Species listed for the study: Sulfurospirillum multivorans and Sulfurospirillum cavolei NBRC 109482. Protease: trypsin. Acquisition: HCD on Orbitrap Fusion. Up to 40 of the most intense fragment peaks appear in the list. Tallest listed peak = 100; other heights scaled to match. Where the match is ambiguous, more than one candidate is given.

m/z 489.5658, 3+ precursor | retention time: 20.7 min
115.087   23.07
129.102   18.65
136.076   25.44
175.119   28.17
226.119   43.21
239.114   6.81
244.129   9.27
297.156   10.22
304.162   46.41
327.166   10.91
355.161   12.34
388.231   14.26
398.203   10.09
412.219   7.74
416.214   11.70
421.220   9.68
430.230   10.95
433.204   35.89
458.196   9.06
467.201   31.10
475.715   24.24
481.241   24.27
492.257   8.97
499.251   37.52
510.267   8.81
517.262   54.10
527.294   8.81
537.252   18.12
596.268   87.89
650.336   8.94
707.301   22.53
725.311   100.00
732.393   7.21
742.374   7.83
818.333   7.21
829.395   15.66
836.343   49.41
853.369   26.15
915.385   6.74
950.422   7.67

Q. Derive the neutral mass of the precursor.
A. The expression (m/z − 1.00728) × 3 evaluates to 1465.676 Da.

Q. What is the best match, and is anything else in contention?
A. DKATTPQEYEER
Certainty: very strong, 99%
Close rivals: none

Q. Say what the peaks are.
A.
ion	m/z
immonium Y	136.08
y1+	175.12
b2-H2O+	226.12
b2+	244.13
b3-H2O+	297.16
y2+	304.16
int TPQ	327.17
int PQE	355.16
b4-H2O+	398.20
b4+	416.21
y3+	433.20
y7-NH3++	467.20
y7++	475.72
b5-H2O+	499.25
b5+	517.26
y4+	596.27
y5-H2O+	707.30
y5+	725.31
b7+	742.37
y6-NH3+	836.34
y6+	853.37
y7+	950.42

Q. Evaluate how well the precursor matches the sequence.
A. The expected m/z is 489.5634, making the error +4.8 ppm.

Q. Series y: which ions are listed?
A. y1, y2, y3, y4, y5, y6 and y7.